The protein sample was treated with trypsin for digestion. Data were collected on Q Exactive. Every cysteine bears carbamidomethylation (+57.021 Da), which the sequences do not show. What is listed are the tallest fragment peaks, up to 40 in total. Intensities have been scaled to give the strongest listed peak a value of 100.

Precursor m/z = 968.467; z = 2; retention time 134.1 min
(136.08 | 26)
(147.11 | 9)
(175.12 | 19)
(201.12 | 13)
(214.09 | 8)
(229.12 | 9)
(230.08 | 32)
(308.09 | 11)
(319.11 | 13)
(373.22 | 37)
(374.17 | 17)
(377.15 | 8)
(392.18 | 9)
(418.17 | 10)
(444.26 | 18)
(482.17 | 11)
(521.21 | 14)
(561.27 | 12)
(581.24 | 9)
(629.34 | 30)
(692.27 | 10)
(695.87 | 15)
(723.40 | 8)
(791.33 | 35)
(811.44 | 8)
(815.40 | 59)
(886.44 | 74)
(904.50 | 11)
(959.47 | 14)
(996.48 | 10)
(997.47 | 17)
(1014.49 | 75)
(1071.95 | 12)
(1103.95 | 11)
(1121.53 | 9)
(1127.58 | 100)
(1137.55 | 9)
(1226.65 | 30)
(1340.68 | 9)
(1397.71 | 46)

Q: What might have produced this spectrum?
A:
- EVYM(ox)GNVLQAGEGQAPTR (confident)

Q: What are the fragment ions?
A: 136.08 (imm Y); 175.12 (y1+); 201.12 (a2+); 229.12 (b2+); 319.11 (internal M(ox)GN); 373.22 (y3+); 374.17 (b3-H2O+); 392.18 (b3+); 418.17 (internal M(ox)GNV); 444.26 (y4+); 482.17 (internal YM(ox)GN); 521.21 (b4-H2O+); 629.34 (y6+); 692.27 (b6-H2O+); 791.33 (b7-H2O+); 815.40 (y8+); 886.44 (y9+); 996.48 (y10-H2O+); 997.47 (y10-NH3+); 1014.49 (y10+); 1121.53 (b10+); 1127.58 (y11+); 1226.65 (y12+); 1340.68 (y13+); 1397.71 (y14+)

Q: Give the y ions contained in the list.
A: y1, y3, y4, y6, y8, y9, y10, y11, y12, y13 and y14.

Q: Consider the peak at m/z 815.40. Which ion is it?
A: The identity of the m/z 815.40 peak is y8+: the last 8 residues (GEGQAPTR), charge 1+.

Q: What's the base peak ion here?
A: At m/z 1127.58 the ion is y11+, which denotes the last 11 residues (LQAGEGQAPTR), charge 1+.